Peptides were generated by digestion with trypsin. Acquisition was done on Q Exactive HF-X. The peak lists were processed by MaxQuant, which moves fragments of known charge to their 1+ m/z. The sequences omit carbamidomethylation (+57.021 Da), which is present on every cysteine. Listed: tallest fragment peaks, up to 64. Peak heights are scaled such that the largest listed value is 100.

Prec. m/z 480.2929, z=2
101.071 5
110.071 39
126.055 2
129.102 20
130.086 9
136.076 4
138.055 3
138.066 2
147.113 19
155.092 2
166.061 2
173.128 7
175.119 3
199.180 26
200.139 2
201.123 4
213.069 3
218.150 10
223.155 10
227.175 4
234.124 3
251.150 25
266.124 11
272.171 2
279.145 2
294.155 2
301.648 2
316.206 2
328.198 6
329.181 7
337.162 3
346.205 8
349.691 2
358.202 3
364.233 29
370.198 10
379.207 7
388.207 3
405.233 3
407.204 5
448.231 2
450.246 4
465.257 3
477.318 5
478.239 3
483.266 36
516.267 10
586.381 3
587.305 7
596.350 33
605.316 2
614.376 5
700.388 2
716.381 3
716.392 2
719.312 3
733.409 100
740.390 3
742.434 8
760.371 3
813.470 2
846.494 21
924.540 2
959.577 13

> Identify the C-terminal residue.
Residue: lysine (K).

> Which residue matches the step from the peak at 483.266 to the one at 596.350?
It works out to 113.084, which fits leucine or isoleucine (L/I) (residue mass 113.084).

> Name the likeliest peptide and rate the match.
LLHLHQAK
Reliability: firm

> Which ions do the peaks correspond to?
{"147.113": "y1", "218.150": "y2", "346.205": "y3", "483.266": "y4", "596.350": "y5", "733.409": "y6", "846.494": "y7", "227.175": "b2", "364.233": "b3", "477.318": "b4", "614.376": "b5", "742.434": "b6", "813.470": "b7", "129.102": "y1-H2O", "130.086": "y1-NH3", "200.139": "y2-H2O", "201.123": "y2-NH3", "328.198": "y3-H2O", "329.181": "y3-NH3", "465.257": "y4-H2O", "716.381": "y6-NH3", "199.180": "a2", "586.381": "a5", "959.577": "prec", "223.155": "int(LH-CO)", "251.150": "int(LH)", "266.124": "int(HQ)", "337.162": "int(HQA)", "379.207": "int(LHQ)", "388.207": "int(HLH)", "450.246": "int(LHQA)", "516.267": "int(HLHQ)", "101.071": "immonium Q", "110.071": "immonium H"}

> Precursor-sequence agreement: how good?
Computed m/z 480.2929, giving 0.0 ppm error.